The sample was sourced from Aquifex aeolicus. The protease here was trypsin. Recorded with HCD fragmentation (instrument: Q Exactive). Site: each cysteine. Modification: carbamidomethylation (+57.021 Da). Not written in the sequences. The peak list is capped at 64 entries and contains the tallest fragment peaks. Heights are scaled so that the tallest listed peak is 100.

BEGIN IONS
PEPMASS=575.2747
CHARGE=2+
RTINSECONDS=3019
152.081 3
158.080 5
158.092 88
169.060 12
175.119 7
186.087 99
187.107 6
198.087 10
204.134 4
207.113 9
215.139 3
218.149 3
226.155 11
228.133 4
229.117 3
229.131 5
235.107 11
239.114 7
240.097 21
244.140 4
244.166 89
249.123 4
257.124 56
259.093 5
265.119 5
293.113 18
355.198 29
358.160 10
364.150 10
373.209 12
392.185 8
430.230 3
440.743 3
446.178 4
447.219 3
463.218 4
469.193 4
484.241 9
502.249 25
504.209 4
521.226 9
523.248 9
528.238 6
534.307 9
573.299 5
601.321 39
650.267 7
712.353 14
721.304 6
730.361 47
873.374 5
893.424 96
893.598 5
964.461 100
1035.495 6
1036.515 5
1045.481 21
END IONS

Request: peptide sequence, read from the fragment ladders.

At charge 2+, a precursor m/z of 575.2747 gives a neutral mass of 1148.535 Da.

The y series goes from the C-terminus, and its starting value is water plus a proton (19.018):
y2 244.166: +225.148 = a gap that fits K + P (order open)
y3 373.209: +129.043 = E
y4 502.249: +129.040 = E
y5 601.321: +99.072 = V
y6 730.361: +129.040 = E
y7 893.424: +163.063 = Y
y8 964.461: +71.037 = A
y9 1035.495: +71.034 = A
Going from the last y ion to the whole peptide (MH+): 114.05 = N

Start at 1.007 (a proton) and follow the b series from the N-terminus:
b2 186.087: +185.080 = a gap that fits A + N, or G + Q (order open)
b3 257.124: +71.037 = A

Together the steps give NAAYEVEE[gap 225.148], with each open stretch written as its mass.

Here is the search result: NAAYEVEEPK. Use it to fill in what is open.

PK accounts for the 225.148 gap (calc. 225.148).
Its calculated mass is 1148.535 Da, and the precursor gives 1148.535.

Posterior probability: 0.99
Peak assignments: y2 = 244.166, y3 = 373.209, y4 = 502.249, y5 = 601.321, y6 = 730.361, y7 = 893.424, y7^2 = 447.219, y8 = 964.461, y9 = 1035.495, b2 = 186.087, b3 = 257.124, y2-H2O = 226.155, y3-H2O = 355.198, y4-H2O = 484.241, y6-H2O = 712.353, b2-NH3 = 169.060, b3-H2O = 239.114, b3-NH3 = 240.097, a2 = 158.092, a3 = 229.131, int(AY-CO) = 207.113, int(EV) = 229.117, int(AY) = 235.107, int(EE) = 259.093, int(YE-CO) = 265.119, int(YE) = 293.113, int(EVE) = 358.160, int(AYE) = 364.150, int(AYEV) = 463.218, int(YEVE) = 521.226